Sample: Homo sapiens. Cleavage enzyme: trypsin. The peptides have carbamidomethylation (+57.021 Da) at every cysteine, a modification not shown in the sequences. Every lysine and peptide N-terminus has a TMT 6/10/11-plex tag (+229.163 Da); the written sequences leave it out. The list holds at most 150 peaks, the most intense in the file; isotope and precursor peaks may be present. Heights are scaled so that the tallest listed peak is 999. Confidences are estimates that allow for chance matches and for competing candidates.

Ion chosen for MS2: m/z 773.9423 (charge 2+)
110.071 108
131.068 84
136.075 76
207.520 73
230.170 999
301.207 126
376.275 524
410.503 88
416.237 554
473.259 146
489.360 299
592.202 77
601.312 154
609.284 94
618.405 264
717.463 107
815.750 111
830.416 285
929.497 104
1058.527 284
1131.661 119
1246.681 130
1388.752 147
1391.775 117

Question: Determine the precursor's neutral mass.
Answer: 1545.870 Da = 2 × (m/z − 1.00728).

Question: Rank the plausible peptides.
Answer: ADGQTQVEIK, probability 0.99

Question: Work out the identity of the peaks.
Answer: cleaved tag (230.170), b1 (301.207), y1 (376.275), b2 (416.237), b3 (473.259), y2 (489.360), b4 (601.312), y3 (618.405), y4 (717.463), b6 (830.416), b7 (929.497), b8 (1058.527), y8 (1131.661), y9 (1246.681)

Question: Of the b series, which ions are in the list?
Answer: b1, b2, b3, b4, b6, b7 and b8.

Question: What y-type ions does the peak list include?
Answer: y1, y2, y3, y4, y8 and y9.